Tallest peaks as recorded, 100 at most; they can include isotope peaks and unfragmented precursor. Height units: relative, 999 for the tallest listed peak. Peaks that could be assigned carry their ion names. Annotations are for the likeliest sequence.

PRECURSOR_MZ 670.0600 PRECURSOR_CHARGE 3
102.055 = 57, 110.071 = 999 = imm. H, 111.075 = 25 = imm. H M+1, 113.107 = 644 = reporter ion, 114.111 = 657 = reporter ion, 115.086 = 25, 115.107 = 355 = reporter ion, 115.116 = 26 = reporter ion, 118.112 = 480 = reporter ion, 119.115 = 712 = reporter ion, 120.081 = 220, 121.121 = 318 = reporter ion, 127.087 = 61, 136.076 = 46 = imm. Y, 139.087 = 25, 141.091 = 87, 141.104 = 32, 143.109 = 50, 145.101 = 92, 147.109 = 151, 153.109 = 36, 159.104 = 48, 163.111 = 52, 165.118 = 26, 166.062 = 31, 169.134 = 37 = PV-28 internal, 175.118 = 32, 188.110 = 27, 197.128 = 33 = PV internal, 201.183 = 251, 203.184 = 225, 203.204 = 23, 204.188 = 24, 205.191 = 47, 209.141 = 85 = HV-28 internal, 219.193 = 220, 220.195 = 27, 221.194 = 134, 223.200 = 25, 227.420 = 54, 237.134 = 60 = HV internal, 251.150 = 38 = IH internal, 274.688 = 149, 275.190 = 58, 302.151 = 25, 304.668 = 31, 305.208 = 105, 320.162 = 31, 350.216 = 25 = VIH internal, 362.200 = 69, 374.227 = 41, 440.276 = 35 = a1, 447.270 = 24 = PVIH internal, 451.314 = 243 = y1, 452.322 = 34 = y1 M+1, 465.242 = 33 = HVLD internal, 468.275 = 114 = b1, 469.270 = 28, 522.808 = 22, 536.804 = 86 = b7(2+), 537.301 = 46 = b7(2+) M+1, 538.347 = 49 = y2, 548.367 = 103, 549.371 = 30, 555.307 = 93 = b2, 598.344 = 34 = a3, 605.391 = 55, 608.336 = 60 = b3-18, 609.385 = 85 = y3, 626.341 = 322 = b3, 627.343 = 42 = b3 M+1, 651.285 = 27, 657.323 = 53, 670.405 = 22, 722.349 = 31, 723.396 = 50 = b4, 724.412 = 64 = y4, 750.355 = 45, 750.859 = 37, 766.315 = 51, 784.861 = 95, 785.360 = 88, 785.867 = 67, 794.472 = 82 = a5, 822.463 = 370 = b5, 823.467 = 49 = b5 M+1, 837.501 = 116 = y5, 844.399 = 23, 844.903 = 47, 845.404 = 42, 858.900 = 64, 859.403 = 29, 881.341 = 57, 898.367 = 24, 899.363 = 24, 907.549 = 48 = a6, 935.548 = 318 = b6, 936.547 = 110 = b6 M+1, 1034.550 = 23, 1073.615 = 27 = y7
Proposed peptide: [+304.2054]-YSAPVIHVLDASK[+304.2054]
Assignment confidence: firm, 99%
Chemical formula: C78[13C]14H150N22[15N]2O25; Calculated monoisotopic mass: 2007.1614 Da; Precursor mass error: -1.6 ppm; Intensity explained: 66%; Backbone bonds with an ion: 12 of 12; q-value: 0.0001; Order not shown by the fragments: none

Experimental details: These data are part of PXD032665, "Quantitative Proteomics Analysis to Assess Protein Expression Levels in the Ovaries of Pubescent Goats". Species of origin: Capra hircus. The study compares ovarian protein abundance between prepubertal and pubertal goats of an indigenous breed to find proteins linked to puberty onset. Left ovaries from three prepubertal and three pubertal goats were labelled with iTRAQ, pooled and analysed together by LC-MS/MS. The sample: strain: Anhui white goat; material: ovary; itraq mix: prepubertal and pubertal ovaries. For digestion, trypsin was used. Measurements were performed with Q Exactive HF as the instrument.